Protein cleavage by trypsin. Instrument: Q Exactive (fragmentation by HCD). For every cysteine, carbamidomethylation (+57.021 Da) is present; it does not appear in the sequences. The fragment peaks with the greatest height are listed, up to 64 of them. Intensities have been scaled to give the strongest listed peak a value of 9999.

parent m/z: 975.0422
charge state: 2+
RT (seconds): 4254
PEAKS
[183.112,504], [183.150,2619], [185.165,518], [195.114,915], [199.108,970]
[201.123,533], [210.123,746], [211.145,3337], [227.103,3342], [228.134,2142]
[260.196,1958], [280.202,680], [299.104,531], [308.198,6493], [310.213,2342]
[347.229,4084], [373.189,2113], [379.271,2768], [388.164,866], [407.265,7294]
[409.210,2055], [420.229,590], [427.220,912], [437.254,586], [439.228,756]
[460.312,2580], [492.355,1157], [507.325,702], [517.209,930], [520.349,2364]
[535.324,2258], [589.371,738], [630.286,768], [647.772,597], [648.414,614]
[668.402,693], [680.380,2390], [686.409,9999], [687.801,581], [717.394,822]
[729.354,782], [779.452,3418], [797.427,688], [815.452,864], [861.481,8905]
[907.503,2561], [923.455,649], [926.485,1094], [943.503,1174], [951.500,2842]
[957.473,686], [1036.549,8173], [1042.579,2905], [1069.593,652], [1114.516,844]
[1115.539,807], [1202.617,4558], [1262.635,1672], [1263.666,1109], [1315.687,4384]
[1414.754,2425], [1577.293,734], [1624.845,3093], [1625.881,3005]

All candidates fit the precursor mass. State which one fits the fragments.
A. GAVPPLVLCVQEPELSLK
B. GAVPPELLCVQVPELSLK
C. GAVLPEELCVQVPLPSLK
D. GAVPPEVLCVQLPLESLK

It's A: GAVPPLVLCVQEPELSLK. Matched b and y ions per candidate: 15 for A, 8 for B, 4 for C and 7 for D.

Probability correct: 0.99
What each peak is:
183.112: internal-LS-H2O
183.150: internal-PL-CO
195.114: internal-PP
199.108: internal-EP-CO
201.123: internal-LS
210.123: b3-H2O
211.145: internal-PL
227.103: internal-EP
228.134: b3
260.196: y2
308.198: internal-PPL
310.213: internal-PLV
347.229: y3
373.189: internal-VLC
388.164: internal-CVQ
407.265: internal-VPPL
427.220: internal-PELS
460.312: y4
507.325: a6
517.209: internal-CVQE
520.349: internal-PPLVL
535.324: b6
668.402: y6-H2O
680.380: internal-PPLVLC
686.409: y6
815.452: y7
861.481: y15++
907.503: b9
926.485: y8-NH3
943.503: y8
1042.579: y9
1202.617: y10
1263.666: b12
1315.687: y11
1414.754: y12